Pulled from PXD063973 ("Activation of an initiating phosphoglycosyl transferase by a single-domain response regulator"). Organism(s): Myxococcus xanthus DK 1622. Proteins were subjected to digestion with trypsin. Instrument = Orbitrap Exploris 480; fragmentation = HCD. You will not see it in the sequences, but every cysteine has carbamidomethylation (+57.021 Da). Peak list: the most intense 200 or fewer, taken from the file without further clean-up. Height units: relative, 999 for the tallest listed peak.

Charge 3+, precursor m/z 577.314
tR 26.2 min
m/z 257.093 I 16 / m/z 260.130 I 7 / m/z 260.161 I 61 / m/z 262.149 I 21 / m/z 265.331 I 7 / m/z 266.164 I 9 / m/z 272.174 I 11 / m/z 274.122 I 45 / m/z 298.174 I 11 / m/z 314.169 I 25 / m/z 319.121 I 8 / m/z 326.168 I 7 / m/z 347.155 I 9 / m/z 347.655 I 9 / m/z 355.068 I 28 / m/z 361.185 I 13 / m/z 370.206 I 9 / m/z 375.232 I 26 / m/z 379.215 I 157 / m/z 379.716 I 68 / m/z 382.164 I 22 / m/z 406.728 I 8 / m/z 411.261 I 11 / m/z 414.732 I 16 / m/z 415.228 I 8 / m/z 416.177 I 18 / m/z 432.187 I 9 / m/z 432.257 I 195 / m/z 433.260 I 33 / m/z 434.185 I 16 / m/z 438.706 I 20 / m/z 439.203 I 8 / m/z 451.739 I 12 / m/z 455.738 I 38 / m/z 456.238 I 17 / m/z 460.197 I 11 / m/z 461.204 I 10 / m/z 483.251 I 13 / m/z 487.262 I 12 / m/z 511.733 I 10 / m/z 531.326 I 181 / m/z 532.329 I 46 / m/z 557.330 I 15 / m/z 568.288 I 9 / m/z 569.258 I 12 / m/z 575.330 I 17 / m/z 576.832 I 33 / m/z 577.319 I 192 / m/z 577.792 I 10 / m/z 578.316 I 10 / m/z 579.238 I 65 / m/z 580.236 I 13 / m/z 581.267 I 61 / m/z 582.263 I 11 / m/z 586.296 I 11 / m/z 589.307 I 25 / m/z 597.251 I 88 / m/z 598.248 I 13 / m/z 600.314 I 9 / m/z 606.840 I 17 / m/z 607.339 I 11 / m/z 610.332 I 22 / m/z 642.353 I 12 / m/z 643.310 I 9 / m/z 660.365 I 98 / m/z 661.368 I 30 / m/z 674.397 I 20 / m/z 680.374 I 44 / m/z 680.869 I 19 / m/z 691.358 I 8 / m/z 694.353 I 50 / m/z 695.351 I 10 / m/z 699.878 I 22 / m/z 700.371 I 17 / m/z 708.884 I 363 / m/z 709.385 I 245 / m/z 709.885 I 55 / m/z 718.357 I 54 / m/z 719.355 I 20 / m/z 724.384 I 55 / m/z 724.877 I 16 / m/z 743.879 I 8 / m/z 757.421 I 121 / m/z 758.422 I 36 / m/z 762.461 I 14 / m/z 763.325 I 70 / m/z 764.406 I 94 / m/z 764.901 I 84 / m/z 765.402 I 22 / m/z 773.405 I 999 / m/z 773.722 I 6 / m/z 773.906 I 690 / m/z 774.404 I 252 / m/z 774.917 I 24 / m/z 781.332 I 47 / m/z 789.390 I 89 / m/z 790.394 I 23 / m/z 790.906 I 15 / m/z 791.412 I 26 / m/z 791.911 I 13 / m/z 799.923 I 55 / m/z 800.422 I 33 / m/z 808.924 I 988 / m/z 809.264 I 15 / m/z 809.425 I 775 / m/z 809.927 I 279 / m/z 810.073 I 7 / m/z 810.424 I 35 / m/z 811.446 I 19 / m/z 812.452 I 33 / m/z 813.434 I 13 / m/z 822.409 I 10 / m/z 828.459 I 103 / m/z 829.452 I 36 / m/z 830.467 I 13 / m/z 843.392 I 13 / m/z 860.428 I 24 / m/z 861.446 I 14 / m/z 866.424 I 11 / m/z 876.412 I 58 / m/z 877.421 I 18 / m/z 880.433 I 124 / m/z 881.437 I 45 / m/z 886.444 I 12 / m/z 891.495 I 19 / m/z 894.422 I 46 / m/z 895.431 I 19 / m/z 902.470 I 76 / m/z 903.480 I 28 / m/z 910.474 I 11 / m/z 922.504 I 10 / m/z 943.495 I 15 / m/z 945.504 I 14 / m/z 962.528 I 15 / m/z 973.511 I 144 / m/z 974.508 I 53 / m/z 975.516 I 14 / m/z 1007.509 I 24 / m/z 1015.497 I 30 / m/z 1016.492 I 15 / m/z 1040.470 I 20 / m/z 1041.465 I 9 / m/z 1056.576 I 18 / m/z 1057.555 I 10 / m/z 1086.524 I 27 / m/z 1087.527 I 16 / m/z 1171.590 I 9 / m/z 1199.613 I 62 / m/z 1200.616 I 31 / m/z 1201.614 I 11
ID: IAEGFRLDAPEVGISR, 99%
Molecular formula: C76H124N22O24; Matched intensity: 73%; Backbone bonds with an ion: 14 of 15; Protein: Pyruvate carboxylase (pyc, Q1D5L2); Protein positions: 322-337
Assignments: 262.149 y2, 266.164 y5²⁺, 314.169 b3, 370.206 y7-H2O²⁺, 375.232 y3, 379.215 y7²⁺, 379.716 y7²⁺+i, 414.732 y8²⁺, 415.228 y4-NH3, 432.257 y4, 433.260 y4+i, 451.739 b8²⁺, 487.262 b9²⁺, 531.326 y5, 532.329 y5+i, 600.314 b11²⁺, 606.840 y11²⁺, 607.339 y11²⁺+i, 642.353 y6-H2O, 660.365 y6, 661.368 y6+i, 680.374 y12²⁺, 699.878 y13-H2O²⁺, 700.371 y13-NH3²⁺, 708.884 y13²⁺, 709.385 y13²⁺+i, 709.885 y13²⁺+2i, 757.421 y7, 758.422 y7+i, 764.406 y14-H2O²⁺, 773.405 y14²⁺, 773.906 y14²⁺+i, 774.404 y14²⁺+2i, 799.923 y15-H2O²⁺, 800.422 y15-H2O²⁺+i, 808.924 y15²⁺, 809.425 y15²⁺+i, 809.927 y15²⁺+2i, 810.424 y15²⁺+3i, 828.459 y8, 902.470 b8, 903.480 b8+i, 943.495 y9, 973.511 b9, 974.508 b9+i, 975.516 b9+2i, 1056.576 y10, 1199.613 b11, 1200.616 b11+i, 1201.614 b11+2i
Further peaks fit a co-eluting peptide: ICWLGYGER/2 at m/z 577.28, with 274.122 b2, 361.185 y3, 581.267 y5, 694.353 y6, 880.433 y7, 1040.470 y8